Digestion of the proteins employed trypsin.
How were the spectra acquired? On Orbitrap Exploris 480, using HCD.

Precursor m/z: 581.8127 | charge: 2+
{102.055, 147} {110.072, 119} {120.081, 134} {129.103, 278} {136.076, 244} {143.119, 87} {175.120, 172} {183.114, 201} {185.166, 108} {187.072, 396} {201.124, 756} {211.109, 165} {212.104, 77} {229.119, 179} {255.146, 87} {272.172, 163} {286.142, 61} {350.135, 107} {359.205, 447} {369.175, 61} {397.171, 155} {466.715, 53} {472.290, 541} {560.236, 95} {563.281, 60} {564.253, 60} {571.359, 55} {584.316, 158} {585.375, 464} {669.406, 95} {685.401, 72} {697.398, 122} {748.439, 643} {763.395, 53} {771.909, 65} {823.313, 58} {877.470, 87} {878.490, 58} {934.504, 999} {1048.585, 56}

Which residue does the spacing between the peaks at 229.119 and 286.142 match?
The gap equals 57.023 and corresponds to glycine (G), which has a residue mass of 57.021.

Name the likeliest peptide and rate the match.
EVGEYLLSPR 99%

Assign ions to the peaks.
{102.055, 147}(a1) {110.072, 119}(unknown) {120.081, 134}(unknown) {129.103, 278}(unknown) {136.076, 244}(Imm-Y) {143.119, 87}(unknown) {175.120, 172}(y1) {183.114, 201}(unknown) {185.166, 108}(unknown) {187.072, 396}(int(GE)) {201.124, 756}(a2) {211.109, 165}(b2-H2O) {212.104, 77}(unknown) {229.119, 179}(b2) {255.146, 87}(y2-NH3) {272.172, 163}(y2) {286.142, 61}(b3) {350.135, 107}(int(GEY)) {359.205, 447}(y3) {369.175, 61}(unknown) {397.171, 155}(b4-H2O) {466.715, 53}(unknown) {472.290, 541}(y4) {560.236, 95}(b5-H2O) {563.281, 60}(unknown) {564.253, 60}(unknown) {571.359, 55}(unknown) {584.316, 158}(unknown) {585.375, 464}(y5) {669.406, 95}(unknown) {685.401, 72}(unknown) {697.398, 122}(unknown) {748.439, 643}(y6) {763.395, 53}(unknown) {771.909, 65}(unknown) {823.313, 58}(unknown) {877.470, 87}(unknown) {878.490, 58}(unknown) {934.504, 999}(y8) {1048.585, 56}(unknown)

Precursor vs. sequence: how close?
The deviation from the calculated m/z of 581.8088 is +6.8 ppm.

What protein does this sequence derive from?
Peptidase U32 (GFC01_16195, A0A6N7IUL3, Desulfofundulus thermobenzoicus), residues 221 to 230 (shared; other genes: 1).

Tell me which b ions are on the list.
b2 and b3.

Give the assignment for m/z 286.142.
m/z 286.142, ion b3, the first 3 residues (EVG), charge 1+.